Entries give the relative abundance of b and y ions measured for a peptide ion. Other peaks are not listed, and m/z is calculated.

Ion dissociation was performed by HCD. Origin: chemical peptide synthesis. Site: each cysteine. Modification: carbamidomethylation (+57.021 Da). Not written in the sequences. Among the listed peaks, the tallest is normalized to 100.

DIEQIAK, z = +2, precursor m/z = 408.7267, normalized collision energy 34
147.113 86 y1
218.150 75 y2
229.118 54 b2
230.150 1 y4^2
331.234 56 y3
358.161 9 b3
459.293 27 y4
486.219 2 b4
588.335 100 y5
701.419 4 y6

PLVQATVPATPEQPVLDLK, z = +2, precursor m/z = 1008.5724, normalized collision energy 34
147.113 23 y1
211.144 54 b2
260.197 10 y2
310.213 35 b3
375.224 4 y3
438.271 33 b4
488.308 9 y4
509.308 25 b5
610.356 14 b6
684.429 49 y6
709.424 5 b7
812.488 3 y7
1038.583 33 y9
1139.631 10 y10
1307.721 100 y12
1406.789 9 y13
1507.837 8 y14
1578.874 6 y15

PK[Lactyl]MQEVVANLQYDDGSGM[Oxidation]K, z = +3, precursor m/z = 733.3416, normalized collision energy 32
147.113 59 y1
294.148 6 y2
298.176 37 b2
343.663 9 b5^2
351.170 9 y3
393.197 41 b6^2
429.217 42 b3
438.202 11 y4
442.731 31 b7^2
478.250 30 b8^2
495.223 20 y5
557.275 34 b4
591.813 33 b10^2
610.250 14 y6
622.267 7 y11^2
686.318 79 b5
707.319 2 y13^2
725.277 41 y7
785.386 93 b6
884.455 46 b7
888.340 99 y8
955.492 100 b8
1016.399 29 y9
1069.535 26 b9
1129.483 8 y10
1182.619 8 b10
1243.526 5 y11
1314.563 2 y12

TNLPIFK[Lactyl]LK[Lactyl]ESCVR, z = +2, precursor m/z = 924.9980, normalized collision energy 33
175.119 15 y1
216.098 100 b2
274.187 3 y2
329.182 17 b3
426.235 8 b4
539.319 3 b5
686.387 2 b6
886.503 3 b7
999.587 2 b8

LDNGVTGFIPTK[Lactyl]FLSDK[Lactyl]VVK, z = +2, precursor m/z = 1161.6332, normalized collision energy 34
147.113 8 y1
229.118 4 b2
246.181 4 y2
343.161 3 b3
400.183 10 b4
499.251 4 b5
545.366 15 y4
660.393 9 y5
703.401 5 y11^2
747.425 15 y6
804.389 4 b8
860.509 11 y7
1007.577 12 y8
1207.693 7 y9
1308.741 11 y10
1405.794 100 y11
1518.878 15 y12
1665.946 3 y13
1722.968 10 y14
1824.015 13 y15

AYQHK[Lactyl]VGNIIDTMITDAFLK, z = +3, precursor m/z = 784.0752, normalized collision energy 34
147.113 13 y1
235.108 7 b2
260.197 19 y2
363.166 4 b3
400.208 6 b6^2
407.265 22 y3
428.719 3 b7^2
478.302 29 y4
485.741 33 b8^2
500.225 12 b4
520.278 15 y9^2
542.283 37 b9^2
593.329 20 y5
598.825 2 b10^2
656.338 2 b11^2
694.377 54 y6
700.341 41 b5
706.862 6 b12^2
799.410 49 b6
807.461 64 y7
856.431 19 b7
938.502 26 y8
970.474 100 b8
972.480 17 b17^2
1039.549 31 y9
1083.558 75 b9
1154.576 75 y10
1196.642 9 b10
1267.660 21 y11
1311.669 4 b11
1380.744 2 y12
1412.717 2 b12
1543.757 1 b13

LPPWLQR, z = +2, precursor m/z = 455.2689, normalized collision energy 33
175.119 14 y1
211.144 11 b2
303.178 3 y2
350.200 25 y5^2
398.727 43 y6^2
416.262 8 y3
494.276 1 b4
602.341 16 y4
607.360 2 b5
699.394 100 y5
796.446 7 y6